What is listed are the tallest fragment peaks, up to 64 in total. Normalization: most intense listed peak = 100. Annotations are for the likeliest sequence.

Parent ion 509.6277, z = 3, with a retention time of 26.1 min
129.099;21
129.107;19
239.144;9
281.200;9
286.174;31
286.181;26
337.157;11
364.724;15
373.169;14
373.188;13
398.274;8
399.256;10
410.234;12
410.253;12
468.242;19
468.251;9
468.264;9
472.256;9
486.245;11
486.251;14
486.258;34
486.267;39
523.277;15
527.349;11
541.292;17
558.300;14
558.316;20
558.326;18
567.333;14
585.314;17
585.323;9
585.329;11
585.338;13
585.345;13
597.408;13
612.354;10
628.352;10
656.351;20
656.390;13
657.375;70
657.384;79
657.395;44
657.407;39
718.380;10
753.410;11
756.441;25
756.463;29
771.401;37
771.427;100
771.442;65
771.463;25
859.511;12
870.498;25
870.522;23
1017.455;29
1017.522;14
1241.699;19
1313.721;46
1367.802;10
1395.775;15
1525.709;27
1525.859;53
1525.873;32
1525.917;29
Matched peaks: 771.427 = y7, 657.375 = b6, 286.174 = y3, 870.498 = y8, 756.441 = b7, 1241.699 = b11, 541.292 = b5-17, 1395.775 = b13, 486.251 = internal-DEKL, 373.169 = internal-DEK, 558.300 = b5, 373.188 = internal-IMQ, 656.390 = y6, 753.410 = y7-18, 527.349 = y5, 612.354 = b11-18^2, 399.256 = y4, 472.256 = internal-IMQV, 281.200 = b3-18
Best hit: GKIMQVVDEKLPGL
Assignment confidence: high
Also possible: none
Mods: none; Formula: C68H119N17O20S; Monoisotopic mass: 1525.8538 Da; Mass error: +4.9 ppm; Intensity explained: 29%; Cleavages seen: 8 of 13; Protein match: Acid ceramidase (ASAH1, Q13510); Position in protein: 91-104; Order not fixed by the main ion series: G1-Q5, P12-G13

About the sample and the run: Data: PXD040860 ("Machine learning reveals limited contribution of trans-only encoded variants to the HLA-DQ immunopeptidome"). Material from Homo sapiens was analysed. The analysis was done without digesting the sample with a protease. MS/MS acquired on TripleTOF 5600.